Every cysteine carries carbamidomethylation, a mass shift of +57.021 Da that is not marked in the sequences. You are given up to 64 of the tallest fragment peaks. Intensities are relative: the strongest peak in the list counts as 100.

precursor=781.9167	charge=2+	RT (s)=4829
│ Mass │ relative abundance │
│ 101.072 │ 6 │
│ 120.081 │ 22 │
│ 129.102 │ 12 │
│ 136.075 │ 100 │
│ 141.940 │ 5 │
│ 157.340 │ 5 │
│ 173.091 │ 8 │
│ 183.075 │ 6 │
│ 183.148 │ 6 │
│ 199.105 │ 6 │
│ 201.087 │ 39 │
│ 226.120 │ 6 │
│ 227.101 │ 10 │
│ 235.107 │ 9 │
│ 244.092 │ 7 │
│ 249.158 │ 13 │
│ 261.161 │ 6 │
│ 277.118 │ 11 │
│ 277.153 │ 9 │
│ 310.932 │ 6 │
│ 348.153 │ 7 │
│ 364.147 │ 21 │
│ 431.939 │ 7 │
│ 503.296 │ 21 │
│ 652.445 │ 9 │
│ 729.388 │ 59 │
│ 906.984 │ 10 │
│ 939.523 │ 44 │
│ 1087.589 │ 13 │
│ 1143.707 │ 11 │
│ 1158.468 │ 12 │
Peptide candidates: {"EAYIFPLPELGWK": 0.90}
Monoisotopic mass: 1561.8181 Da; Mass error: +0.5 ppm; Explained intensity: 75%; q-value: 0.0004; Source protein: Methyl-accepting chemotaxis protein (HMPREF9195_01046, A0AA87TF93); Precursor neutral mass: 1561.819 Da
Interpreted peaks:
  503.296 y4
  729.388 y6
  939.523 y8
  201.087 b2
  364.147 b3
  129.102 y1-H2O
  183.075 b2-H2O
  173.091 a2
  199.105 int PE-CO
  227.101 int PE
  235.107 int AY
  249.158 int YI-CO
  277.153 int YI
  120.081 F immonium
  136.075 Y immonium

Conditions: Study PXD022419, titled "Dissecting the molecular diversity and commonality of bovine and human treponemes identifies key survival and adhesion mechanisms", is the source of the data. Sample details: material: cell pellet. Proteins were proteolysed with trypsin. MS used: Q Exactive.